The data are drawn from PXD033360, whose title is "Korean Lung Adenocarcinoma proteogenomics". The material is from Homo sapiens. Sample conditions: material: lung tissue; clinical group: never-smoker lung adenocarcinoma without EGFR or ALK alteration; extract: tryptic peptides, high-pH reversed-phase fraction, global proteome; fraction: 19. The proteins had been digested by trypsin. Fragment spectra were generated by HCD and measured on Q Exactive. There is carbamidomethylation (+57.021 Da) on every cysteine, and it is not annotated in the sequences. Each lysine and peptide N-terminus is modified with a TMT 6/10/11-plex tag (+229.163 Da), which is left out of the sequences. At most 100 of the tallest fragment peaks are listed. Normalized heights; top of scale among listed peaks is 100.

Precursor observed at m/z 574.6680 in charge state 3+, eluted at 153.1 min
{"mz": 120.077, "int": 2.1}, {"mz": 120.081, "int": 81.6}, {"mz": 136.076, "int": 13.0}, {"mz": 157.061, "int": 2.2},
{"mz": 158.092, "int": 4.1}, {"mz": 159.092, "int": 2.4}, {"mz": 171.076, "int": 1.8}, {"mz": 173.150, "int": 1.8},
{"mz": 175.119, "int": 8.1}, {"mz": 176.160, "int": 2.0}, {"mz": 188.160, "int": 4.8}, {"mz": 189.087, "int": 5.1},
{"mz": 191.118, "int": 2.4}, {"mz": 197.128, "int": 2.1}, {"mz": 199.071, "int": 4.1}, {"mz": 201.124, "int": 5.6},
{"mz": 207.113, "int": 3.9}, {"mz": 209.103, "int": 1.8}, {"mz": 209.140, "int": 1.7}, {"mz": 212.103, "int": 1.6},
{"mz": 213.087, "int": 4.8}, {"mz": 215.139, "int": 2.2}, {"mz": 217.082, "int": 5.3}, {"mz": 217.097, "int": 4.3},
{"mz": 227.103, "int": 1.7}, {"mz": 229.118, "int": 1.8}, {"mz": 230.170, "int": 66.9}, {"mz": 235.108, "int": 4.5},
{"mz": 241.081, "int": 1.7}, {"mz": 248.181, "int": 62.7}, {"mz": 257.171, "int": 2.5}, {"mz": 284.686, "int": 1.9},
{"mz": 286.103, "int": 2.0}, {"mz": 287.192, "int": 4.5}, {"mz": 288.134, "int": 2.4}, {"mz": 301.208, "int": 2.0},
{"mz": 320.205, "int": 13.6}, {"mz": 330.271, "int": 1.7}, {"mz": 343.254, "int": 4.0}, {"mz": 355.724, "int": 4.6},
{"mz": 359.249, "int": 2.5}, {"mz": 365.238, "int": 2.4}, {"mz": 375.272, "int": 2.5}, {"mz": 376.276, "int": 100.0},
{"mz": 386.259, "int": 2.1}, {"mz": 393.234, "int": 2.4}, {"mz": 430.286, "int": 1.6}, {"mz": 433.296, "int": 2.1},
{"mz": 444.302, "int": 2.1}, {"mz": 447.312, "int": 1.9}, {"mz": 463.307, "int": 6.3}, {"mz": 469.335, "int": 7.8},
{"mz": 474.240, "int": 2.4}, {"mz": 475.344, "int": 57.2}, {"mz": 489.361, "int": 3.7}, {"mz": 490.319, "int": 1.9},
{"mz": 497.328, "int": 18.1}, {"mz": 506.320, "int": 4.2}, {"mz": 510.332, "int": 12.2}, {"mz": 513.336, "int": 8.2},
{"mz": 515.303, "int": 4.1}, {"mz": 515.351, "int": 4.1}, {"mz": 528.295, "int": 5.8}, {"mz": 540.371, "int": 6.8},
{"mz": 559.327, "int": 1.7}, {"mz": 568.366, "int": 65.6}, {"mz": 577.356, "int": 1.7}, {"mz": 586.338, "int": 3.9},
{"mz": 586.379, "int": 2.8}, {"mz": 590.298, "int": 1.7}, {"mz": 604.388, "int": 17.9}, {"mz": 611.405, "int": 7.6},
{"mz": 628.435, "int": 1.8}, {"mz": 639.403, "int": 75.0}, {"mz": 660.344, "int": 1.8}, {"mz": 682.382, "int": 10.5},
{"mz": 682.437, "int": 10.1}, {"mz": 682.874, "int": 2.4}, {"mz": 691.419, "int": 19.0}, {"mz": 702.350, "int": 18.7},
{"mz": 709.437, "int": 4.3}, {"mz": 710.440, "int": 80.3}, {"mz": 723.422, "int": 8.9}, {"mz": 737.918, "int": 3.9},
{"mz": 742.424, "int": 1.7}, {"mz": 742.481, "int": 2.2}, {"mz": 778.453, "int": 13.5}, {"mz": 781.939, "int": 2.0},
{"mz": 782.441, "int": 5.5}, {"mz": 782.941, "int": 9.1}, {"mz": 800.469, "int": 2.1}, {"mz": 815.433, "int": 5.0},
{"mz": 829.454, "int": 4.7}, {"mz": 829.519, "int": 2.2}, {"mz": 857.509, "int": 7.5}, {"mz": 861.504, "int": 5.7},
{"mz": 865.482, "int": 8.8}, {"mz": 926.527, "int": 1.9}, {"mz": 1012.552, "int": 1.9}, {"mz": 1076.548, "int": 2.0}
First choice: GPLAAAFSSSEVK (confidence 99%)
Theoretical neutral mass: 1720.9765 Da; Precursor error: +3.3 ppm; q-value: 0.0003; Protein match: Centromere/kinetochore protein zw10 homolog (ZW10, O43264); Protein's organism: Homo sapiens; Neutral mass: 1720.982 Da; Order taken from the database: P2-L3
Peak assignments: 376.276 is y1, 475.344 is y2, 604.388 is y3, 691.419 is y4, 778.453 is y5, 865.482 is y6, 1012.552 is y7, 287.192 is b1, 497.328 is b3, 568.366 is b4, 639.403 is b5, 710.440 is b6, 857.509 is b7, 359.249 is y1-NH3, 586.379 is y3-H2O, 926.527 is b8-H2O, 469.335 is a3, 540.371 is a4, 611.405 is a5, 829.519 is a7, 189.087 is internal-SE-CO, 199.071 is internal-SE-H2O, 201.124 is internal-EV-CO, 207.113 is internal-FS-CO, 217.082 is internal-SE, 217.097 is internal-FS-H2O, 229.118 is internal-EV, 235.108 is internal-FS, 120.081 is imm. F, 230.170 is tag ion